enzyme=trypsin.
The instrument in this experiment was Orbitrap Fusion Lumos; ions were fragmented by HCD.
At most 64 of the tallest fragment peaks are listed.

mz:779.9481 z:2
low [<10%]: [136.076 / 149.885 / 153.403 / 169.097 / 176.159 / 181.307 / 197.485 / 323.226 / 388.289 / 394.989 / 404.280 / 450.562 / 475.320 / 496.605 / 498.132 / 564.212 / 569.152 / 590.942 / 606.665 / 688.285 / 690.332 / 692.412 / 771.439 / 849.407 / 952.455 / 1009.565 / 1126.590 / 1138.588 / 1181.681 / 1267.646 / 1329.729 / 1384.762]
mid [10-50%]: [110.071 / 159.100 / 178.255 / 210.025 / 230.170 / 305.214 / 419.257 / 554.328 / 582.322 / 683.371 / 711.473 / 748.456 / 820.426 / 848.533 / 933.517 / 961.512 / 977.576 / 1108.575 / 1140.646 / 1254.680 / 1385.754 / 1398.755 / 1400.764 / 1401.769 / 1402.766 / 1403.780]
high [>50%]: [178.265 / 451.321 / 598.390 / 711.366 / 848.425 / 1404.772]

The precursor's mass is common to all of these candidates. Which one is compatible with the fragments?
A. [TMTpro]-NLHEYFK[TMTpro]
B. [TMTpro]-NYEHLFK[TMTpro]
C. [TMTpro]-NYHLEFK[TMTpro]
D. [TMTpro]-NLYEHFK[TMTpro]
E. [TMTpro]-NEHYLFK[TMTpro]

The peptide is [TMTpro]-NYEHLFK[TMTpro] (B). Matched b and y ions per candidate: 6 for A, 12 for B, 8 for C, 6 for D and 8 for E.

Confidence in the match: very high, 99%
Fragment annotation:
451.321,y1
598.390,y2
711.473,y3
848.533,y4
977.576,y5
1140.646,y6
419.257,b1
582.322,b2
711.366,b3
848.425,b4
961.512,b5
1108.575,b6
554.328,a2
683.371,a3
820.426,a4
933.517,a5
771.439,prec-NH3^2
110.071,imm H
136.076,imm Y
305.214,whole tag